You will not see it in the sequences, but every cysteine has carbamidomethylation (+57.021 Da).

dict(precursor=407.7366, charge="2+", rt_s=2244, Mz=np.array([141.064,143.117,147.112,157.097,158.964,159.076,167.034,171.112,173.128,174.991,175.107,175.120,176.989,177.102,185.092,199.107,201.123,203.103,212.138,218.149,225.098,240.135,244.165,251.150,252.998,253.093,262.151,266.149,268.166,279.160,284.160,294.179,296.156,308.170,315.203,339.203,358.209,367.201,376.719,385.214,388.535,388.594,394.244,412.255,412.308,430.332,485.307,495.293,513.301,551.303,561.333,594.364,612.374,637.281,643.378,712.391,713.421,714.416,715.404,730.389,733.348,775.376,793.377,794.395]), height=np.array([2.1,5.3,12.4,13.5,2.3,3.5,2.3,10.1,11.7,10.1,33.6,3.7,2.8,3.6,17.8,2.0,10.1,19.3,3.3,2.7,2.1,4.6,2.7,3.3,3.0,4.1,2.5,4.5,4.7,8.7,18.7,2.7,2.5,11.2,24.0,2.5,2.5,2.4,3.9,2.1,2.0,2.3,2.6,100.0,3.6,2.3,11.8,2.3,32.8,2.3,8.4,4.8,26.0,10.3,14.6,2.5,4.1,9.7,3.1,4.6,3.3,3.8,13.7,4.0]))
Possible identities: {"TTVTPPAK": "confident"}
Modified residues: none; Elemental formula: C36H63N9O12; Theoretical neutral mass: 813.4596 Da; Error: -1.2 ppm; Explained intensity: 59%; Backbone bonds with an ion: 7 of 7; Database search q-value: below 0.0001; Precursor neutral mass: 813.459 Da
Assigned peaks: 147.11 (y1) | 171.11 (internal-TP-CO) | 175.11 (a2) | 185.09 (b2-H2O) | 199.11 (internal-TP) | 201.12 (y2-NH3) | 203.10 (b2) | 218.15 (y2) | 266.15 (internal-PPA) | 284.16 (b3-H2O) | 315.20 (y3) | 394.24 (y4-H2O) | 412.26 (y4) | 495.29 (y5-H2O) | 513.30 (y5) | 594.36 (y6-H2O) | 612.37 (y6) | 713.42 (y7)

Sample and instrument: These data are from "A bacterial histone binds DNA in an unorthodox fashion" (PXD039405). enzyme=trypsin. Acquired with HCD fragmentation.